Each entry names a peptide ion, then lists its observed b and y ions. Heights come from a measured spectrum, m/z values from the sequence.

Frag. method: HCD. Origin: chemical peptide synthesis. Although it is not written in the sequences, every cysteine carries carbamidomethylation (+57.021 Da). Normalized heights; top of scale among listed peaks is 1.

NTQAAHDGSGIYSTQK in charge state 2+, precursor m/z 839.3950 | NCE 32
Masse 1192.559 Int. 1.000 <y11>
Masse 1055.500 Int. 0.693 <y10>
Masse 940.473 Int. 0.642 <y9>
Masse 415.194 Int. 0.609 <b4>
Masse 1263.596 Int. 0.600 <y12>
Masse 1052.476 Int. 0.592 <b11>
Masse 463.251 Int. 0.572 <y4>
Masse 626.314 Int. 0.503 <y5>
Masse 1334.634 Int. 0.448 <y13>
Masse 1215.539 Int. 0.378 <b12>
Masse 596.783 Int. 0.371 <y11++>
Masse 376.219 Int. 0.366 <y3>
Masse 344.156 Int. 0.339 <b3>
Masse 275.171 Int. 0.337 <y2>
Masse 738.317 Int. 0.316 <b7>
Masse 939.391 Int. 0.310 <b10>
Masse 147.113 Int. 0.307 <y1>
Masse 623.290 Int. 0.299 <b6>
Masse 216.098 Int. 0.280 <b2>
Masse 782.374 Int. 0.258 <y15++>
Masse 731.850 Int. 0.253 <y14++>
Masse 632.302 Int. 0.220 <y12++>
Masse 667.820 Int. 0.210 <y13++>
Masse 486.231 Int. 0.181 <b5>
Masse 398.173 Int. 0.162 <b8++>
Masse 796.420 Int. 0.151 <y7>
Masse 882.370 Int. 0.121 <b9>
Masse 883.452 Int. 0.119 <y8>
Masse 1302.571 Int. 0.099 <b13>
Masse 1531.677 Int. 0.086 <b15>
Masse 795.338 Int. 0.084 <b8>
Masse 526.741 Int. 0.076 <b11++>
Masse 1462.692 Int. 0.061 <y14>
Masse 1403.619 Int. 0.061 <b14>
Masse 608.273 Int. 0.057 <b12++>
Masse 739.398 Int. 0.046 <y6>
Masse 470.199 Int. 0.043 <b10++>
Masse 651.789 Int. 0.040 <b13++>

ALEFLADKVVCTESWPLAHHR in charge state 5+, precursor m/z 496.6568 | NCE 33
Masse 365.709 Int. 1.000 <y6++>
Masse 730.411 Int. 0.689 <y6>
Masse 520.274 Int. 0.367 <y4>
Masse 185.128 Int. 0.284 <b2>
Masse 633.358 Int. 0.197 <y5>
Masse 449.237 Int. 0.187 <y3>
Masse 175.119 Int. 0.181 <y1>
Masse 314.171 Int. 0.174 <b3>
Masse 502.265 Int. 0.146 <y8++>
Masse 461.239 Int. 0.138 <b4>
Masse 312.178 Int. 0.136 <y2>
Masse 458.749 Int. 0.103 <y7++>
Masse 987.551 Int. 0.093 <b9>
Masse 317.183 Int. 0.084 <y5++>
Masse 574.324 Int. 0.063 <b5>
Masse 888.483 Int. 0.056 <b8>
Masse 225.122 Int. 0.054 <y3++>
Masse 566.786 Int. 0.053 <y9++>
Masse 645.361 Int. 0.047 <b6>
Masse 617.310 Int. 0.044 <y10++>
Masse 760.388 Int. 0.042 <b7>
Masse 803.411 Int. 0.038 <y20+++>
Masse 916.490 Int. 0.037 <y7>
Masse 746.859 Int. 0.036 <y12++>
Masse 1086.619 Int. 0.034 <b10>

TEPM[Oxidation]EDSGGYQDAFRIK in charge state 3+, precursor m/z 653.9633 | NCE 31
Masse 865.396 Int. 1.000 <y15++>
Masse 749.430 Int. 0.932 <y6>
Masse 231.098 Int. 0.588 <b2>
Masse 634.404 Int. 0.583 <y5>
Masse 877.489 Int. 0.413 <y7>
Masse 743.352 Int. 0.379 <y13++>
Masse 563.366 Int. 0.367 <y4>
Masse 816.870 Int. 0.348 <y14++>
Masse 621.317 Int. 0.309 <y11++>
Masse 416.298 Int. 0.193 <y3>
Masse 317.705 Int. 0.188 <y5++>
Masse 147.113 Int. 0.184 <y1>
Masse 678.831 Int. 0.170 <y12++>
Masse 1241.627 Int. 0.170 <y11>
Masse 1154.595 Int. 0.135 <y10>
Masse 1485.697 Int. 0.127 <y13>
Masse 439.248 Int. 0.095 <y7++>
Masse 1356.654 Int. 0.089 <y12>
Masse 1040.552 Int. 0.088 <y8>
Masse 577.801 Int. 0.084 <y10++>
Masse 520.780 Int. 0.083 <y8++>
Masse 260.197 Int. 0.082 <y2>
Masse 375.219 Int. 0.081 <y6++>
Masse 1097.574 Int. 0.063 <y9>
Masse 282.187 Int. 0.035 <y4++>
Masse 549.291 Int. 0.033 <y9++>

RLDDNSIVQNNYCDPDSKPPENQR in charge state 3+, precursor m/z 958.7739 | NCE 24
Masse 584.291 Int. 1.000 <y10++>
Masse 740.369 Int. 1.000 <y6>
Masse 478.251 Int. 0.348 <y8++>
Masse 1707.739 Int. 0.218 <b14>
Masse 913.474 Int. 0.215 <b8>
Masse 370.688 Int. 0.183 <y6++>
Masse 814.405 Int. 0.161 <b7>
Masse 500.246 Int. 0.148 <b4>
Masse 1167.575 Int. 0.139 <y10>
Masse 1188.038 Int. 0.104 <y20++>
Masse 1041.532 Int. 0.100 <b9>
Masse 643.316 Int. 0.081 <y5>
Masse 1067.977 Int. 0.074 <b18++>
Masse 385.219 Int. 0.069 <b3>
Masse 955.496 Int. 0.064 <y8>
Masse 417.220 Int. 0.059 <y3>
Masse 716.844 Int. 0.057 <b12++>
Masse 1919.819 Int. 0.055 <b16>
Masse 1155.575 Int. 0.051 <b10>
Masse 641.805 Int. 0.050 <y11++>
Masse 860.373 Int. 0.048 <y14++>
Masse 1432.682 Int. 0.047 <b12>
Masse 721.820 Int. 0.045 <y12++>
Masse 1269.618 Int. 0.043 <b11>
Masse 1030.958 Int. 0.042 <y17++>
Masse 981.424 Int. 0.042 <y16++>
Masse 635.313 Int. 0.038 <b11++>
Masse 868.464 Int. 0.038 <y7>
Masse 434.735 Int. 0.036 <y7++>
Masse 1442.633 Int. 0.034 <y12>
Masse 701.321 Int. 0.033 <b6>
Masse 1282.602 Int. 0.033 <y11>
Masse 917.395 Int. 0.031 <y15++>
Masse 614.289 Int. 0.030 <b5>
Masse 1116.503 Int. 0.027 <b19++>
Masse 1245.551 Int. 0.027 <y21++>
Masse 1003.929 Int. 0.025 <b17++>
Masse 803.352 Int. 0.025 <y13++>
Masse 175.119 Int. 0.024 <y1>
Masse 1592.712 Int. 0.023 <b13>
Masse 1229.551 Int. 0.016 <b21++>
Masse 854.373 Int. 0.015 <b14++>
Masse 457.241 Int. 0.014 <b8++>
Masse 1070.522 Int. 0.012 <y9>
Masse 303.178 Int. 0.010 <y2>
Masse 1286.572 Int. 0.010 <b22++>
Masse 1303.065 Int. 0.009 <y22++>
Masse 578.291 Int. 0.009 <b10++>
Masse 1350.601 Int. 0.009 <b23++>

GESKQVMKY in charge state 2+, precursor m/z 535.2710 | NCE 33
Masse 310.176 Int. 1.000 <y2>
Masse 187.071 Int. 0.625 <b2>
Masse 182.081 Int. 0.565 <y1>
Masse 629.325 Int. 0.556 <b6>
Masse 760.366 Int. 0.418 <b7>
Masse 530.257 Int. 0.411 <b5>
Masse 441.217 Int. 0.232 <y3>
Masse 668.344 Int. 0.183 <y5>
Masse 402.198 Int. 0.158 <b4>
Masse 540.285 Int. 0.099 <y4>
Masse 883.471 Int. 0.081 <y7>
Masse 274.103 Int. 0.079 <b3>

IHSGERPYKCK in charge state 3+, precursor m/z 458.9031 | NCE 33
Masse 562.779 Int. 1.000 <y9++>
Masse 147.113 Int. 0.772 <y1>
Masse 251.150 Int. 0.688 <b2>
Masse 307.143 Int. 0.351 <y2>

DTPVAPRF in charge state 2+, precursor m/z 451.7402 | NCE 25
Masse 343.703 Int. 1.000 <y6++>
Masse 686.398 Int. 0.224 <y6>
Masse 490.277 Int. 0.175 <y4>
Masse 589.346 Int. 0.075 <y5>
Masse 217.082 Int. 0.061 <b2>
Masse 419.240 Int. 0.057 <y3>
Masse 394.227 Int. 0.009 <y7++>
Masse 413.203 Int. 0.006 <b4>
Masse 166.086 Int. 0.005 <y1>
Masse 314.135 Int. 0.004 <b3>
Masse 484.240 Int. 0.003 <b5>
Masse 369.201 Int. 0.002 <b7++>
Masse 322.187 Int. 0.001 <y2>

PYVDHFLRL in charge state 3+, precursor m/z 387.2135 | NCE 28
Masse 548.355 Int. 1.000 <y4>
Masse 531.790 Int. 0.910 <y8++>
Masse 800.441 Int. 0.667 <y6>
Masse 343.211 Int. 0.555 <y5++>
Masse 401.287 Int. 0.530 <y3>
Masse 400.724 Int. 0.458 <y6++>
Masse 450.259 Int. 0.441 <y7++>
Masse 685.414 Int. 0.363 <y5>
Masse 288.203 Int. 0.212 <y2>
Masse 261.123 Int. 0.183 <b2>
Masse 306.642 Int. 0.135 <b5++>
Masse 612.278 Int. 0.098 <b5>
Masse 899.510 Int. 0.076 <y7>
Masse 360.192 Int. 0.042 <b3>
Masse 274.681 Int. 0.024 <y4++>
Masse 132.102 Int. 0.021 <y1>
Masse 514.769 Int. 0.014 <b8++>

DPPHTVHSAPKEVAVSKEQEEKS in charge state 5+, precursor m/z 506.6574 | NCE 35
Masse 106.050 Int. 1.000 <y1>
Masse 567.786 Int. 0.756 <y10++>
Masse 482.733 Int. 0.659 <y8++>
Masse 532.267 Int. 0.544 <y9++>
Masse 234.145 Int. 0.413 <y2>
Masse 213.087 Int. 0.376 <b2>
Masse 628.322 Int. 0.302 <y17+++>
Masse 964.458 Int. 0.267 <y8>
Masse 617.320 Int. 0.248 <y11++>
Masse 529.946 Int. 0.244 <y14+++>
Masse 749.331 Int. 0.224 <y6>
Masse 363.187 Int. 0.203 <y3>
Masse 439.217 Int. 0.166 <y7++>
Masse 794.415 Int. 0.157 <y14++>
Masse 582.635 Int. 0.148 <y16+++>
Masse 637.330 Int. 0.146 <b18+++>
Masse 695.027 Int. 0.137 <y19+++>
Masse 681.841 Int. 0.134 <y12++>
Masse 877.426 Int. 0.122 <y7>
Masse 648.820 Int. 0.112 <b12++>
Masse 584.299 Int. 0.089 <b11++>
Masse 392.690 Int. 0.083 <b7++>
Masse 1063.527 Int. 0.079 <y9>
Masse 553.625 Int. 0.078 <y15+++>
Masse 1134.564 Int. 0.078 <y10>
Masse 224.103 Int. 0.040 <b4++>

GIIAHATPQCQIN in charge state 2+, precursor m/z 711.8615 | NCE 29
Masse 664.378 Int. 1.000 <b7>
Masse 889.489 Int. 0.429 <b9>
Masse 1177.578 Int. 0.394 <b11>
Masse 1049.520 Int. 0.283 <b10>
Masse 525.263 Int. 0.250 <b10++>
Masse 246.145 Int. 0.221 <y2>
Masse 759.345 Int. 0.219 <y6>
Masse 445.248 Int. 0.218 <b9++>
Masse 563.330 Int. 0.188 <b6>
Masse 589.293 Int. 0.181 <b11++>
Masse 133.061 Int. 0.174 <y1>
Masse 645.835 Int. 0.168 <b12++>
Masse 492.293 Int. 0.113 <b5>
Masse 284.197 Int. 0.073 <b3>
Masse 171.113 Int. 0.048 <b2>

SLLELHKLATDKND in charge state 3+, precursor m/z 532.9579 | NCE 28
Masse 698.875 Int. 1.000 <y12++>
Masse 201.123 Int. 0.316 <b2>
Masse 642.333 Int. 0.279 <y11++>
Masse 577.812 Int. 0.138 <y10++>
Masse 521.270 Int. 0.105 <y9++>
Masse 663.294 Int. 0.075 <y6>
Masse 592.257 Int. 0.056 <y5>
Masse 314.207 Int. 0.050 <b3>
Masse 675.393 Int. 0.046 <b12++>
Masse 776.378 Int. 0.042 <y7>
Masse 452.740 Int. 0.040 <y8++>
Masse 134.045 Int. 0.037 <y1>
Masse 376.183 Int. 0.031 <y3>
Masse 248.088 Int. 0.030 <y2>
Masse 467.790 Int. 0.028 <b8++>
Masse 755.417 Int. 0.027 <y13++>
Masse 503.308 Int. 0.026 <b9++>
Masse 443.250 Int. 0.025 <b4>
Masse 904.473 Int. 0.022 <y8>
Masse 693.393 Int. 0.016 <b6>
Masse 491.210 Int. 0.016 <y4>
Masse 611.346 Int. 0.014 <b11++>
Masse 821.488 Int. 0.013 <b7>
Masse 1041.532 Int. 0.009 <y9>
Masse 411.248 Int. 0.006 <b7++>